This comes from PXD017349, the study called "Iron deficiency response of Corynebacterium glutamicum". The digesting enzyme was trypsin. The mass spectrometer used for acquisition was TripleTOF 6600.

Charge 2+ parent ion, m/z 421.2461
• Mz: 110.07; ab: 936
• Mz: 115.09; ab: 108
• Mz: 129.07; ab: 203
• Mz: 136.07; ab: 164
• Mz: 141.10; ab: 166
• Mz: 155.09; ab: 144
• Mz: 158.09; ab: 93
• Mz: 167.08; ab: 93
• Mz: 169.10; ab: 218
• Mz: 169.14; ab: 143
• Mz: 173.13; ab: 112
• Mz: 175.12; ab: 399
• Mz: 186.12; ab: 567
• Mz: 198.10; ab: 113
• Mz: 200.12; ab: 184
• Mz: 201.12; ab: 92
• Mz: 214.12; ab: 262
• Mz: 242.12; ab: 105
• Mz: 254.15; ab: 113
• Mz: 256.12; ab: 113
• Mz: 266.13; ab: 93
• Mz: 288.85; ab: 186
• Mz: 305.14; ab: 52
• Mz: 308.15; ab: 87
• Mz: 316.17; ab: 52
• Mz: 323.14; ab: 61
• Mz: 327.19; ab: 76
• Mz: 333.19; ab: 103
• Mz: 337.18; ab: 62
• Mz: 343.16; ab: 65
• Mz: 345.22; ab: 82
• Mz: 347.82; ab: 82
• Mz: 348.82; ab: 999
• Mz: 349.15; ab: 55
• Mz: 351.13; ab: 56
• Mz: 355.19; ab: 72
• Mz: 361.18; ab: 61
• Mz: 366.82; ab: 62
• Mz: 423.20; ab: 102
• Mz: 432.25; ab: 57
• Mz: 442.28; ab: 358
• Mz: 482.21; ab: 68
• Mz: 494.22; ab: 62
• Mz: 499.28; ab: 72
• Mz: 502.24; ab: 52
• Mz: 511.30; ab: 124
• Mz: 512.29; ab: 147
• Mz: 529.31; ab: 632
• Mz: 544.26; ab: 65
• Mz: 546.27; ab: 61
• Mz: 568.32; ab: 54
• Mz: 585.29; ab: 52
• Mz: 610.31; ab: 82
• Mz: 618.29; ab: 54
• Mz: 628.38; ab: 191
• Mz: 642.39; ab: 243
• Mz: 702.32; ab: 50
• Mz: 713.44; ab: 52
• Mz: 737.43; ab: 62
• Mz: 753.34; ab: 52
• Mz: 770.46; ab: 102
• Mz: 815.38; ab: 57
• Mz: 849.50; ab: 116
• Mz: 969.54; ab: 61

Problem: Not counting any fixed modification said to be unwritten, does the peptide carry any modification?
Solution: None to report.

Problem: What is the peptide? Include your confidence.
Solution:
#1 AGALSPAVR 99%

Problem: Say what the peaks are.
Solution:
mz,ion
129.07,b2+
175.12,y1+
345.22,y3+
442.28,y4+
511.30,y5-H2O+
512.29,y5-NH3+
529.31,y5+
568.32,b7+
642.39,y6+
713.44,y7+
770.46,y8+

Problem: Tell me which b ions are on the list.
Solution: b2 and b7.

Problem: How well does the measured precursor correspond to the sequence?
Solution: Calc. m/z 421.2482, error -4.9 ppm.

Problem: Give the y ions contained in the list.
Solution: y1, y3, y4, y5, y6, y7 and y8.